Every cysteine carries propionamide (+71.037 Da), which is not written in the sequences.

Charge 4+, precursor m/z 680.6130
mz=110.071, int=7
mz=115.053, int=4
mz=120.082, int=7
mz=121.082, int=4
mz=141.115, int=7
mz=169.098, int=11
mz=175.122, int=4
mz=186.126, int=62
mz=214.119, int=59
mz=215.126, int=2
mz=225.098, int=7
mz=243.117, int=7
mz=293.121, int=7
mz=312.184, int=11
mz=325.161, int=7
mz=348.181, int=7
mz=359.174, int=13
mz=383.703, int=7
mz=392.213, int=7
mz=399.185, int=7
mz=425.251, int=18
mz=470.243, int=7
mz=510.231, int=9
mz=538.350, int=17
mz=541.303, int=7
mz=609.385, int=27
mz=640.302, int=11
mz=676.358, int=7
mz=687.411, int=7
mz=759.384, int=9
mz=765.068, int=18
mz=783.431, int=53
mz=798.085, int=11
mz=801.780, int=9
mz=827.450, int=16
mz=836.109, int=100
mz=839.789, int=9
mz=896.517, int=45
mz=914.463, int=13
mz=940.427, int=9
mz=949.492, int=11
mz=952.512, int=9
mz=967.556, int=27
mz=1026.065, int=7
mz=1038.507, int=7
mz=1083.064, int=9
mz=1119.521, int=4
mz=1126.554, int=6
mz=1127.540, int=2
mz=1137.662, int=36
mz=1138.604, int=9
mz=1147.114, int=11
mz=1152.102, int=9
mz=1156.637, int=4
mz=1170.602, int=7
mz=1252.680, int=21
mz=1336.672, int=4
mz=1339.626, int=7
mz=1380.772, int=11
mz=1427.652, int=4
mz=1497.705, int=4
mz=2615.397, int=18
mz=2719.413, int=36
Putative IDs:
#1 NVNVQNFHISWKDGLALCALIHR 99%
PTMs: only the fixed ones
Precursor error: +1.9 ppm
Intensity explained: 67%
Bond coverage: 17 of 22
Neutral mass: 2718.423 Da
Order not fixed by the main ion series: N1-V2, H8-I9, S10-W11, G14-L15
Peak labels:
| m/z | ion |
|---|---|
| 175.12 | y1 |
| 312.18 | y2 |
| 538.35 | y4 |
| 609.39 | y5 |
| 783.43 | y6 |
| 392.21 | y6++ |
| 896.52 | y7 |
| 967.56 | y8 |
| 1137.66 | y10 |
| 1252.68 | y11 |
| 1380.77 | y12 |
| 827.45 | y14++ |
| 952.51 | y16++ |
| 1026.07 | y17++ |
| 1083.06 | y18++ |
| 1147.11 | y19++ |
| 765.07 | y19+++ |
| 798.09 | y20+++ |
| 836.11 | y21+++ |
| 214.12 | b2 |
| 383.70 | y6-NH3++ |
| 1138.60 | y19-NH3++ |
| 186.13 | a2 |
| 676.36 | p-NH3++++ |
| 359.17 | ALC internal |
| 110.07 | immonium H |
| 120.08 | immonium F |

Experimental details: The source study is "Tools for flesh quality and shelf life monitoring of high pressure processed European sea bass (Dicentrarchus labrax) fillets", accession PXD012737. The sample was sourced from Dicentrarchus labrax. Sample details: run type: pooled QC. Enzyme: trypsin. Mass spectrometer: TripleTOF 5600.